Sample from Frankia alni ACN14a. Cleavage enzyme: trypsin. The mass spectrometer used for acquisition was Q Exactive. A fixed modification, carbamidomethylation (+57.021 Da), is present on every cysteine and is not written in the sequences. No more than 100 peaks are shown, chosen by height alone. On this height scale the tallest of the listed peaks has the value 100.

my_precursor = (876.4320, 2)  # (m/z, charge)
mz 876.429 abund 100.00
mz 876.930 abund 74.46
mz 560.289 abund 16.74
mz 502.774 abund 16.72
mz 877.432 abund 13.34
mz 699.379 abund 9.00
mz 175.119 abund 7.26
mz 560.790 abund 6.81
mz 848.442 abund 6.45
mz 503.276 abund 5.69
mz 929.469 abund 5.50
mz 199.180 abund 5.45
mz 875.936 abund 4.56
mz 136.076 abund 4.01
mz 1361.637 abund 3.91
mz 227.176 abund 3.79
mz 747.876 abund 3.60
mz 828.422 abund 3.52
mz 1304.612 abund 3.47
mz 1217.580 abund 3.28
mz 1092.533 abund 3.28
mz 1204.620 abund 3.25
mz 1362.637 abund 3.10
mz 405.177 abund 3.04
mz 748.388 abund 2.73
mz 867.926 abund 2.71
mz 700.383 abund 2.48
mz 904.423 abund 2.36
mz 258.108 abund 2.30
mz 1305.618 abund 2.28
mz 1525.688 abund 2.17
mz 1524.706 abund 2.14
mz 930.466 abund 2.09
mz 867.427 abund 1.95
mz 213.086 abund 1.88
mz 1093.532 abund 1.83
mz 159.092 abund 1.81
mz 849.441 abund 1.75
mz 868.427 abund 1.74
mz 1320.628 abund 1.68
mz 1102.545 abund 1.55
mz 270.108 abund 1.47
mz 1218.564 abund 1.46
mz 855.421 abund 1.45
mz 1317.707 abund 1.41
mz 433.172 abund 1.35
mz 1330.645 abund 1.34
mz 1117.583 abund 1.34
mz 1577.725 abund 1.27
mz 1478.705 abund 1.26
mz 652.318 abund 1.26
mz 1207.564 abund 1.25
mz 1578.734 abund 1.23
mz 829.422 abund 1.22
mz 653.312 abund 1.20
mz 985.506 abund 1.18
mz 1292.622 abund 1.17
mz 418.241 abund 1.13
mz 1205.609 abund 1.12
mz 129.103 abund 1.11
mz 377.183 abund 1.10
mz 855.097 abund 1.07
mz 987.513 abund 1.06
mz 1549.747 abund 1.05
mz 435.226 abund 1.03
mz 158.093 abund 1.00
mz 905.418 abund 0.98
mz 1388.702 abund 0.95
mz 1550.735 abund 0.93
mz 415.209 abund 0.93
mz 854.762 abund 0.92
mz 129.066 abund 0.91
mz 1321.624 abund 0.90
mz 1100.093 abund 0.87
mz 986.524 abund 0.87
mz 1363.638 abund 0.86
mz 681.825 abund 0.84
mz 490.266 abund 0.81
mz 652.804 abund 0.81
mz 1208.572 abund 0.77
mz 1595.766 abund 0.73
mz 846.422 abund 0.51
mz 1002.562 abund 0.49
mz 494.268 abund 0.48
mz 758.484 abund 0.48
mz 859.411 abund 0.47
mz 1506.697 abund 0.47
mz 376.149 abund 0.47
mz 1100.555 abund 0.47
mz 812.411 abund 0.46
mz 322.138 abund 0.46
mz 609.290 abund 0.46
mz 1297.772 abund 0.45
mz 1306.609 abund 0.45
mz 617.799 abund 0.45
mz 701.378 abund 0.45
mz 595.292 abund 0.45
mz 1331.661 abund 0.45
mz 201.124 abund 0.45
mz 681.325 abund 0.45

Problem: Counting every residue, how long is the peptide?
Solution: The peptide has 15 residues.

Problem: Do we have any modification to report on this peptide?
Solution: No, none to report.

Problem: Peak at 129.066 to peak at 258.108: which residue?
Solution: The residue matching the gap of 129.042 is glutamate (E), residue mass 129.043.

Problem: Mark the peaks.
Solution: y1 +R = 175.119; y4 +YWA = 595.292; y5 +G = 652.318; y7 +PV = 848.442; y8^2+ +R = 502.774; y9^2+ +D = 560.289; y10^2+ +D = 617.799; y12^2+ +FI = 747.876; y13^2+ +E = 812.411; b2 +AG = 129.066; b3 +E = 258.108; b4 +F = 405.177; b8 = 904.423; b10 +PV = 1100.555; b12 +GY = 1320.628; b13 +W = 1506.697; b14 +A = 1577.725; y1-17 = 158.093; y3-17 = 415.209; y8-17 = 987.513; y8-17^2+ = 494.268; y9-17 = 1102.545; y10-17 = 1217.580; y10-17^2+ = 609.290; y11-17 = 1330.645; a4 = 377.183; a12 = 1292.622; a13 = 1478.705; a14 = 1549.747; precursor-18^2+ = 867.427; precursor-17^2+ = 867.926; precursor^2+ = 876.429; Imm-Y = 136.076; Imm-W = 159.092; y8^2+ M+1 = 503.276; y9^2+ M+1 = 560.790; y7 M+1 = 849.441; precursor-17^2+ M+1 = 868.427; precursor^2+ M+1 = 876.930; precursor^2+ M+2 = 877.432; b8 M+1 = 905.418; b12 M+1 = 1321.624; b14 M+1 = 1578.734

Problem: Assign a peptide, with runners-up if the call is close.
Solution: AGEFIDDRPVGYWAR
Match probability: 99%
Probable co-eluting peptide: IIYGPDYTEPANLER [z=2] - b2 = 227.176; y6 = 699.379; y7 = 828.422; y8 = 929.469; y9 = 1092.533; y10 = 1207.564; y11 = 1304.612; y12 = 1361.637; y13 = 1524.706